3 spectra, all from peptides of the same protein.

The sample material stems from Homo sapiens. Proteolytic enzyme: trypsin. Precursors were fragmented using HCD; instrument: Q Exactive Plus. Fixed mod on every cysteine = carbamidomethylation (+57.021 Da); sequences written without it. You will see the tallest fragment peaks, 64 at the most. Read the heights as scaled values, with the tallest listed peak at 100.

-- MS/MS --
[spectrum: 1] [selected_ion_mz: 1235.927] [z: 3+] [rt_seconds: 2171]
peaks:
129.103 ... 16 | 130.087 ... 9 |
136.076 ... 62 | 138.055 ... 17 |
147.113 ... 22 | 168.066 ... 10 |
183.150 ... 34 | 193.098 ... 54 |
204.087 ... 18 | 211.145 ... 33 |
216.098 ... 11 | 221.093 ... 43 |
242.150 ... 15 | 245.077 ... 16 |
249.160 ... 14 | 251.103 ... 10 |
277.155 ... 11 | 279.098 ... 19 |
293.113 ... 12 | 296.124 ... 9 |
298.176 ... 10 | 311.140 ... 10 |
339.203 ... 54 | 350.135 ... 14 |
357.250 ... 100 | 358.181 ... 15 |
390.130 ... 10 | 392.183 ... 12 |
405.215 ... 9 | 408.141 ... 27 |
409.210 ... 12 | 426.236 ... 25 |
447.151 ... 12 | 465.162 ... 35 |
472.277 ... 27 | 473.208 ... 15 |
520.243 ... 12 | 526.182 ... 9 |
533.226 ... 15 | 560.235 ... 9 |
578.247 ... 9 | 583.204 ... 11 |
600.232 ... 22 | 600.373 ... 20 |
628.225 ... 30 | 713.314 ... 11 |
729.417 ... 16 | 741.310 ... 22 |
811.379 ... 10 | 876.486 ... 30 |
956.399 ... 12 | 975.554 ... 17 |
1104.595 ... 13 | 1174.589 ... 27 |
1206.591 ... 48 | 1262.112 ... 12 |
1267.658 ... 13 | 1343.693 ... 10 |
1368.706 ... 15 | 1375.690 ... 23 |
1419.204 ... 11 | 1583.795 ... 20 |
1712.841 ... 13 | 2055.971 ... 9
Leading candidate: GYEDYLQSPLQPLM(+15.99)DNLESQTYEVFEKDPIK (very high)
Peak identities: [(129.10, "y1-H2O"), (130.09, "y1-NH3"), (136.08, "immonium Y"), (147.11, "y1"), (183.15, "int. PL-CO"), (193.10, "a2"), (211.15, "int. PL"), (216.10, "int. QS"), (221.09, "b2"), (242.15, "int. LQ"), (245.08, "int. ED"), (249.16, "int. YL-CO"), (251.10, "int. DY-CO"), (277.16, "int. YL"), (279.10, "int. DY"), (293.11, "int. YE"), (298.18, "int. SPL"), (339.20, "int. PLQ"), (350.14, "b3"), (357.25, "y3"), (358.18, "int. PLM(+15.99)"), (390.13, "int. YED-H2O"), (392.18, "int. DYL"), (405.22, "int. YLQ"), (408.14, "int. YED"), (426.24, "int. LQSP"), (447.15, "b4-H2O"), (465.16, "b4"), (472.28, "y4"), (473.21, "int. PLM(+15.99)D"), (520.24, "int. DYLQ"), (600.23, "a5"), (600.37, "y5"), (628.23, "b5"), (713.31, "a6"), (729.42, "y6"), (741.31, "b6"), (876.49, "y7"), (956.40, "b8"), (975.55, "y8"), (1104.60, "y9"), (1174.59, "y20-CH4SO^2"), (1206.59, "y20^2"), (1262.11, "y21-NH3^2"), (1267.66, "y10"), (1343.69, "y23-CH4SO^2"), (1368.71, "y11"), (1375.69, "y23^2"), (1419.20, "y24^2"), (1583.80, "y13"), (1712.84, "y14")]

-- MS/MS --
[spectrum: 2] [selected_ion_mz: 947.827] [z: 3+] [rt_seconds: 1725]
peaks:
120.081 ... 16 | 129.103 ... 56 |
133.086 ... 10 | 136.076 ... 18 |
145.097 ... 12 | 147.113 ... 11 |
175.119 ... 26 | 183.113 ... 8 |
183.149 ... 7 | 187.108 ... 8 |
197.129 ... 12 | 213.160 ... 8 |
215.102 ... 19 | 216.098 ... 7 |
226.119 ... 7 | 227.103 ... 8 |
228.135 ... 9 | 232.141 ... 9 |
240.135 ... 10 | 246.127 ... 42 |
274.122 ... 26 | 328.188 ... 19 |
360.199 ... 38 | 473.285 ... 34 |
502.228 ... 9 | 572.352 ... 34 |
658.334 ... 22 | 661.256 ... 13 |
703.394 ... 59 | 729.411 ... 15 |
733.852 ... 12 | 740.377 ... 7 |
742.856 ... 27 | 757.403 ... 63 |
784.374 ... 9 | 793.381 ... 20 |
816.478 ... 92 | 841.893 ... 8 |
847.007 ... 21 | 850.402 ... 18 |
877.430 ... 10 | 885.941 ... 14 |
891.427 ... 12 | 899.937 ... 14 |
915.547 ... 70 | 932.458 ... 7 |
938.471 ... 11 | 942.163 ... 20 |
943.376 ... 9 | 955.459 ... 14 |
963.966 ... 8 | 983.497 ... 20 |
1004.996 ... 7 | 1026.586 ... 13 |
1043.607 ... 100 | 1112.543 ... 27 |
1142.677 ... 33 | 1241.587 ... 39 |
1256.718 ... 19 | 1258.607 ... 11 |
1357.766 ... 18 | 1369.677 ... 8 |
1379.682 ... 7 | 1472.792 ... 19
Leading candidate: CLLDRVPEEEKDTNVQVLMVLGAGR (very high)
Peak identities: [(175.12, "y1"), (197.13, "int. VP"), (213.16, "int. VL"), (216.10, "int. TN"), (227.10, "int. PE"), (228.14, "int. VQ"), (232.14, "y2"), (246.13, "a2"), (274.12, "b2"), (360.20, "y4"), (473.29, "y5"), (572.35, "y6"), (658.33, "b5"), (703.39, "y7"), (729.41, "a6"), (733.85, "b12-H2O^2"), (740.38, "b6-NH3"), (742.86, "b12^2"), (757.40, "b6"), (784.37, "b13-H2O^2"), (793.38, "b13^2"), (816.48, "y8"), (841.89, "b14-NH3^2"), (850.40, "b14^2"), (891.43, "b15-NH3^2"), (899.94, "b15^2"), (915.55, "y9"), (955.46, "b16-NH3^2"), (963.97, "b16^2"), (983.50, "b8"), (1005.00, "b17-NH3^2"), (1026.59, "y10-NH3"), (1043.61, "y10"), (1112.54, "b9"), (1142.68, "y11"), (1241.59, "b10"), (1256.72, "y12"), (1357.77, "y13"), (1369.68, "b11"), (1472.79, "y14")]

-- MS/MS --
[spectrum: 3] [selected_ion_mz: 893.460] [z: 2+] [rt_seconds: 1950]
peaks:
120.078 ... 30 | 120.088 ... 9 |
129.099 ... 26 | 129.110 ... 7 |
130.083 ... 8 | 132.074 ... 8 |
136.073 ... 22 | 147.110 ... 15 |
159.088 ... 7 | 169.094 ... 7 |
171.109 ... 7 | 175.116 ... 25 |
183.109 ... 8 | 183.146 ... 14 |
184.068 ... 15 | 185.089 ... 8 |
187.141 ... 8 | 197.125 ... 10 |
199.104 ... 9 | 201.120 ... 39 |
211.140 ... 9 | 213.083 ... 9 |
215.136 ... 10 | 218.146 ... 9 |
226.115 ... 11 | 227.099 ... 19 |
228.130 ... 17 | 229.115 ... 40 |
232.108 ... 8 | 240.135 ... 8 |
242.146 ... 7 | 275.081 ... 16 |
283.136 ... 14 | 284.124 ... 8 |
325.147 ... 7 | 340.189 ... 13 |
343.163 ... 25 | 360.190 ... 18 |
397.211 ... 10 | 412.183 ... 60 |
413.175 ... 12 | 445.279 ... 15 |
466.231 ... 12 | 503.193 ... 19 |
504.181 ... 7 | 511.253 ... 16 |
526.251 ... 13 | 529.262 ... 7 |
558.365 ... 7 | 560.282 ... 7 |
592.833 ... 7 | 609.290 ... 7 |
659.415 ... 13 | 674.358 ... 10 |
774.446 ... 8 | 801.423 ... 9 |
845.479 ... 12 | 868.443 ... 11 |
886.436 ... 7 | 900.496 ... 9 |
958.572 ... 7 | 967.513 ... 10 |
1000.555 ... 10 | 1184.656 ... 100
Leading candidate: DLNCVPEIADTLGAVAK (very high)
Peak identities: [(201.12, "a2"), (218.15, "y2"), (229.12, "b2"), (325.15, "b3-H2O"), (340.19, "int. PEI"), (343.16, "b3"), (445.28, "y5"), (503.19, "b4"), (526.25, "int. PEIAD"), (558.37, "y6"), (592.83, "y12^2"), (659.42, "y7"), (774.45, "y8"), (845.48, "y9"), (958.57, "y10"), (1184.66, "y12")]

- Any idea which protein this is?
  Protein arginine N-methyltransferase 5 (PRMT5, O14744).

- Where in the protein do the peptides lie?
  DLNCVPEIADTLGAVAK (19-35), GYEDYLQSPLQPLMDNLESQTYEVFEKDPIK (303-333), CLLDRVPEEEKDTNVQVLMVLGAGR (344-368).

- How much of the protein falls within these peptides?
  Sequence coverage is 11% (73 of 637 residues).